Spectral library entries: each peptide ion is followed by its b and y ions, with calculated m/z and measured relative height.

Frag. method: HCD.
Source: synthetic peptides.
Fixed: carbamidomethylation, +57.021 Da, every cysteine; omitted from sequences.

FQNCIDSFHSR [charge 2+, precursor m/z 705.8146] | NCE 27
175.119:0.072 y1
262.151:0.202 y2
276.134:0.569 b2
390.177:0.122 b3
399.210:0.203 y3
511.230:0.036 y8++
546.278:0.104 y4
550.208:0.090 b4
568.251:0.323 y9++
632.280:0.133 y10++
633.310:0.376 y5
663.292:0.029 b5
748.337:0.589 y6
778.319:0.027 b6
861.421:0.342 y7
1021.452:0.319 y8
1135.495:1.000 y9
1149.478:0.059 b9
1236.510:0.018 b10
1263.553:0.013 y10

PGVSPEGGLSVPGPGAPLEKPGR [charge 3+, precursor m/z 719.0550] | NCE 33
155.081:0.401 b2
175.119:0.119 y1
232.140:0.038 y2
254.150:0.137 b3
329.193:0.254 y3
341.182:0.192 b4
398.737:0.450 y7++
434.256:0.066 y8++
457.288:0.170 y4
511.293:0.560 y10++
539.804:0.163 y11++
567.277:0.130 b6
586.331:0.167 y5
588.330:0.929 y12++
637.864:0.045 y13++
681.320:0.114 b8
699.415:0.121 y6
794.404:0.185 b9
796.468:1.000 y7
859.465:0.040 y18++
867.505:0.086 y8
881.436:0.222 b10
907.992:0.121 y19++
924.526:0.145 y9
951.508:0.061 y20++
980.505:0.292 b11
1021.579:0.146 y10
1029.553:0.047 y22++
1078.600:0.184 y11
1134.579:0.079 b13
1175.653:0.609 y12

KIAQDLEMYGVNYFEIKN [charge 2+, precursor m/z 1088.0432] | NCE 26
133.061:0.116 y1
242.186:0.441 b2
261.156:0.976 y2
313.223:0.117 b3
374.240:0.520 y3
503.282:0.230 y4
556.309:1.000 b5
650.351:0.305 y5
669.393:0.259 b6
681.840:0.135 b12++
763.371:0.508 b13++
798.436:0.388 b7
813.414:0.386 y6
836.906:0.199 b14++
901.427:0.594 b15++
927.457:0.353 y7
929.476:0.339 b8
1022.016:0.358 b17++
1026.526:0.114 y8
1083.547:0.414 y9
1092.539:0.484 b9
1149.561:0.106 b10
1246.610:0.352 y10
1248.629:0.361 b11
1377.651:0.114 y11

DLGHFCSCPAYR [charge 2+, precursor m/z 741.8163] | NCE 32
175.119:0.258 y1
423.199:0.320 b4
506.272:0.170 y4
570.267:0.102 b5
599.250:0.525 y9++
627.761:0.317 y10++
666.303:0.125 y5
684.303:0.285 y11++
753.335:0.304 y6
913.365:0.590 y7
977.360:0.103 b8
1060.434:1.000 y8
1254.514:0.112 y10

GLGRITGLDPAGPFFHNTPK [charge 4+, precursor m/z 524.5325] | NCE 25
147.113:0.073 y1
171.113:0.094 b2
228.134:0.020 b3
244.166:0.075 y2
328.198:0.022 b7++
384.740:0.044 b8++
404.877:0.646 y11+++
442.253:0.246 b9++
443.219:0.096 y12+++
459.256:0.037 y4
490.780:0.047 b10++
494.256:0.082 y8++
522.767:0.235 y9++
526.298:0.020 b11++
554.809:0.065 b12++
558.285:0.202 y10++
584.306:0.025 b17+++
596.315:0.079 y5
598.367:0.060 b6
606.812:1.000 y11++
617.988:0.041 b18+++
642.339:0.278 y18+++
650.339:0.026 b19+++
655.389:0.129 b7
664.325:0.175 y12++
743.383:0.040 y6
768.473:0.106 b8
883.500:0.206 b9
987.505:0.038 y8
1044.526:0.031 y9

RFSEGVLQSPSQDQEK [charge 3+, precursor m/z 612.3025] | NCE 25
147.113:0.012 y1
276.155:0.009 y2
289.140:0.008 b5++
338.674:0.063 b6++
395.216:0.208 b7++
404.214:0.031 y3
416.196:0.511 y7++
459.246:0.075 b8++
459.712:0.234 y8++
502.762:0.235 b9++
519.241:0.042 y4
520.251:0.026 b4
523.741:0.074 y9++
577.273:0.138 b5
580.283:0.051 y10++
647.299:0.031 y5
658.328:0.012 y12++
676.341:1.000 b6
734.332:0.082 y6
789.425:0.444 b7
831.384:0.851 y7
917.484:0.220 b8
918.416:0.586 y8
1004.516:0.203 b9
1046.475:0.133 y9
1159.559:0.013 y10

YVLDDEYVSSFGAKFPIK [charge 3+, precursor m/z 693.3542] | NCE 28
147.113:0.084 y1
260.197:0.018 y2
263.139:0.572 b2
357.250:0.196 y3
376.223:0.033 b3
380.739:0.007 y7++
454.274:0.012 y8++
491.250:0.023 b4
497.790:0.021 y9++
504.318:0.103 y4
541.306:0.062 y10++
590.840:0.054 y11++
632.413:0.036 y5
672.372:0.088 y12++
703.450:0.036 y6
735.320:0.061 b6
736.893:0.071 y13++
760.472:0.132 y7
794.406:0.160 y14++
851.920:0.322 y15++
861.406:0.006 b15++
898.383:0.018 b7
907.540:0.081 y8
908.462:1.000 y16++
957.996:0.087 y17++
994.572:0.104 y9
1081.604:0.315 y10
1180.672:0.126 y11
1343.736:0.048 y12
1587.805:0.005 y14

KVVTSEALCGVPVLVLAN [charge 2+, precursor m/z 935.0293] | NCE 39
133.061:0.432 y1
204.098:0.344 y2
228.171:0.045 b2
317.182:0.090 y3
327.239:0.107 b3
416.250:0.041 y4
428.287:0.053 b4
515.319:0.035 b5
523.271:0.103 b10++
572.805:0.070 b11++
621.332:0.089 b12++
644.361:0.143 b6
715.398:0.273 b7
727.408:0.030 b14++
828.483:0.310 b8
988.513:0.142 b9
1045.535:0.545 b10
1144.603:1.000 b11
1340.724:0.091 b13